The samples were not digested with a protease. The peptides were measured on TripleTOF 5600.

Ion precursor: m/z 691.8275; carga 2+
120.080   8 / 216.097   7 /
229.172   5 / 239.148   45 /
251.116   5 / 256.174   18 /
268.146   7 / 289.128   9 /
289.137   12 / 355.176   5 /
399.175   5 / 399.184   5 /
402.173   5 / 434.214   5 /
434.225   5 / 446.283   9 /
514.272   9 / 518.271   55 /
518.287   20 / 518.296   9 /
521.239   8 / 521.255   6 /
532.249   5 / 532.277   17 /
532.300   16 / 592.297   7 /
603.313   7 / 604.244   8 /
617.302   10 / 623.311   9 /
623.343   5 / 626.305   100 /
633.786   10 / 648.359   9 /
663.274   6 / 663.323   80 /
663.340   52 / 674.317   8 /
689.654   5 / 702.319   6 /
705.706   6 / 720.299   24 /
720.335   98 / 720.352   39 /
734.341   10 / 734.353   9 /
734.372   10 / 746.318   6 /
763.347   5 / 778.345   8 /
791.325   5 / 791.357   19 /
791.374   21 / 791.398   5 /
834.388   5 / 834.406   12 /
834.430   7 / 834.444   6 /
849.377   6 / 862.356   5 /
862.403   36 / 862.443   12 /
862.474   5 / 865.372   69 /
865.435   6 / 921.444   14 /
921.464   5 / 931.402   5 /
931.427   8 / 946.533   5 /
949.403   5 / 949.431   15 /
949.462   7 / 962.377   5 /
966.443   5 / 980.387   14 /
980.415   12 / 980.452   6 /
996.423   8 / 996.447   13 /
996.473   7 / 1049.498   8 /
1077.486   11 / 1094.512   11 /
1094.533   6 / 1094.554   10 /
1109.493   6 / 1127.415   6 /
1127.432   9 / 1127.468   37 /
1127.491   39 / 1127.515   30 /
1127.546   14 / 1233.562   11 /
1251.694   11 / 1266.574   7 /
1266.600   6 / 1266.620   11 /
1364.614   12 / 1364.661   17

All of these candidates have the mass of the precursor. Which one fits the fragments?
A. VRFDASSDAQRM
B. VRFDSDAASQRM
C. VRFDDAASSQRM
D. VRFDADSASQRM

The peptide is VRFDSDAASQRM (B). b and y ions matched: 11 for A, 17 for B, 12 for C and 14 for D.

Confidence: 99%
Annotation: 434.214 is y3 | 521.255 is y4 | 592.297 is y5 | 663.323 is y6 | 778.345 is y7 | 865.372 is y8 | 980.415 is y9 | 1127.468 is y10 | 256.174 is b2 | 518.271 is b4 | 720.335 is b6 | 791.374 is b7 | 862.403 is b8 | 949.431 is b9 | 1077.486 is b10 | 1233.562 is b11 | 617.302 is b11^2 | 289.137 is y2-NH3 | 962.377 is y9-H2O | 1109.493 is y10-H2O | 1266.574 is y11-NH3 | 633.786 is y11-NH3^2 | 239.148 is b2-NH3 | 702.319 is b6-H2O | 931.427 is b9-H2O | 834.406 is a8 | 921.444 is a9 | 1049.498 is a10 | 216.097 is internal SQ | 120.080 is immonium F